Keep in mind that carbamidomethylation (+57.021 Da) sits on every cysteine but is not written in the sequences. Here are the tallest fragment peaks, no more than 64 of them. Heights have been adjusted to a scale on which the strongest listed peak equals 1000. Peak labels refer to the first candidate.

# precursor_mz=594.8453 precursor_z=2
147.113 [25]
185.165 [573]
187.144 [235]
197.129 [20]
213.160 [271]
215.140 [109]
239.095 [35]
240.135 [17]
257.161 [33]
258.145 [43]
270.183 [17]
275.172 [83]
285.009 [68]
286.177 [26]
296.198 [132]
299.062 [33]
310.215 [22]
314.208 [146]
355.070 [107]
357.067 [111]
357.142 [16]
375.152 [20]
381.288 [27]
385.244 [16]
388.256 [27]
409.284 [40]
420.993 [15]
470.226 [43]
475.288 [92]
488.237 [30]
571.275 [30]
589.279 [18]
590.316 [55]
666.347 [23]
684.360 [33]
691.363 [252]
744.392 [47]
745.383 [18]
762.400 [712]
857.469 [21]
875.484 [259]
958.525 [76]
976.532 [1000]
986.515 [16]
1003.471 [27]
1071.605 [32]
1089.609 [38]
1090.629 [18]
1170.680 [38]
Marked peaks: {"147.113": "y1 +K", "275.172": "y2 +Q", "388.256": "y3 +I", "475.288": "y4 +S", "590.316": "y5 +D", "691.363": "y6 +T", "762.400": "y7 +A", "875.484": "y8 +I", "976.532": "y9 +T", "1089.609": "y10 +I", "213.160": "b2 +VI", "314.208": "b3 +T", "257.161": "y2-H2O", "258.145": "y2-NH3", "744.392": "y7-H2O", "857.469": "y8-H2O", "958.525": "y9-H2O", "1071.605": "y10-H2O", "296.198": "b3-H2O", "409.284": "b4-H2O", "185.165": "a2", "187.144": "internal-IT-CO", "197.129": "internal-IT-H2O", "215.140": "internal-IT", "286.177": "internal-TIA", "375.152": "internal-ATDS"}
Putative IDs:
* VITIATDSIQK | very high
Formula: C52H93N13O18
Explained intensity: 85%
Backbone bonds with an ion: 10 of 10
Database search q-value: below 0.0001
From protein: DNA-directed RNA polymerase subunit (LOC113498815, A0A7E5W2L6)
Position in protein: 481-491
Species: Trichoplusia ni
Order not shown by the fragments: none

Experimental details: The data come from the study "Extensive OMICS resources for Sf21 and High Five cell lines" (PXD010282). The study's record names Spodoptera frugiperda and Trichoplusia ni. Sample details: strain: High Five; material: cells; extract: tryptic peptides, high pH reversed-phase prefractionated; method: MaxQuant Andromeda peak list, HCD FTMS. The digest was prepared with trypsin. The software merged each recognised isotope cluster into one peak at charge 1.